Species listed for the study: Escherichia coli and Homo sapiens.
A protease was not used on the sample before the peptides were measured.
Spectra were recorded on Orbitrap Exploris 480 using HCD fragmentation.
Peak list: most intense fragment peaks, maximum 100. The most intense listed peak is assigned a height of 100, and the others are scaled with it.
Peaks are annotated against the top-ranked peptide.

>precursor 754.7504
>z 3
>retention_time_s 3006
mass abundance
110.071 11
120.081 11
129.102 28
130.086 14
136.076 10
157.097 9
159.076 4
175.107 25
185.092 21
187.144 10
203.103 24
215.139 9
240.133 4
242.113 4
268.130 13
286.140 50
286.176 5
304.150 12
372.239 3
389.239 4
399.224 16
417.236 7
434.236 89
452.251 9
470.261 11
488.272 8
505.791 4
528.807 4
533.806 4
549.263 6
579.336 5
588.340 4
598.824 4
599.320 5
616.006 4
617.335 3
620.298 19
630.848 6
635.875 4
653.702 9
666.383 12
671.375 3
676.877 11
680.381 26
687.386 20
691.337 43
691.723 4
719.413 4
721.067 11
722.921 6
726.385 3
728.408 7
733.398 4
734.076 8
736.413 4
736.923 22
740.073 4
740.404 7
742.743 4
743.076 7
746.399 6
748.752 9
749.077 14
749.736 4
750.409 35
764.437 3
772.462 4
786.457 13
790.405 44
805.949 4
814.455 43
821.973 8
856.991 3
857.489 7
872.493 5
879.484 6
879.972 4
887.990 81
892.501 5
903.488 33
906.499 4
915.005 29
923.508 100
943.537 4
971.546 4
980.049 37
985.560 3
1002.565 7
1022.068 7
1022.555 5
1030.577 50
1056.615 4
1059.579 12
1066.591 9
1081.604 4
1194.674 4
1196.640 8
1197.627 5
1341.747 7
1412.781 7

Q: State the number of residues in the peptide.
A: It has 21 residues.

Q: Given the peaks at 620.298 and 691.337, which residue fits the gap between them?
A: The step is 71.039; alanine (A) has residue mass 71.037 and matches it.

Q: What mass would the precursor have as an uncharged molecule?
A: Neutral mass: 2261.229 Da; formula: (m/z − 1.00728) × 3.

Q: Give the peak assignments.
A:
y4 434.236
y5 549.263
y6 620.298
y7 691.337
y8 790.405
y9 903.488
y9++ 452.251
y10 1002.565
y11 1059.579
y12 1196.640
y12++ 598.824
y13++ 676.877
y14++ 750.409
y15++ 814.455
y16++ 887.990
y17++ 923.508
y18++ 980.049
y18+++ 653.702
y19++ 1030.577
y19+++ 687.386
y20+++ 721.067
b2 203.103
b3 304.150
b4 417.236
b5 488.272
b9++ 533.806
b11++ 630.848
b12++ 680.381
b13++ 736.923
b14++ 786.457
b15++ 821.973
b16++ 857.489
b17++ 915.005
y15-NH3++ 805.949
y16-NH3++ 879.484
y18-NH3++ 971.546
y19-NH3++ 1022.068
b2-H2O 185.092
b3-H2O 286.140
b4-H2O 399.224
b5-H2O 470.261
b6-H2O 617.335
b8-H2O 892.501
b12-H2O 1341.747
b12-H2O++ 671.375
b13-NH3++ 728.408
b17-NH3++ 906.499
a2 175.107
a4 389.239
p-H2O+++ 748.752
p-NH3+++ 749.077
internal GV-CO 129.102
internal GV 157.097
internal TL-CO 187.144
internal TL 215.139
internal TLA 286.176
imm(H) 110.071
imm(F) 120.081
y12++ iso1 599.320

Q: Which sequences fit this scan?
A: TTTLAFKFRHGVIVAADSRAT, probability 99%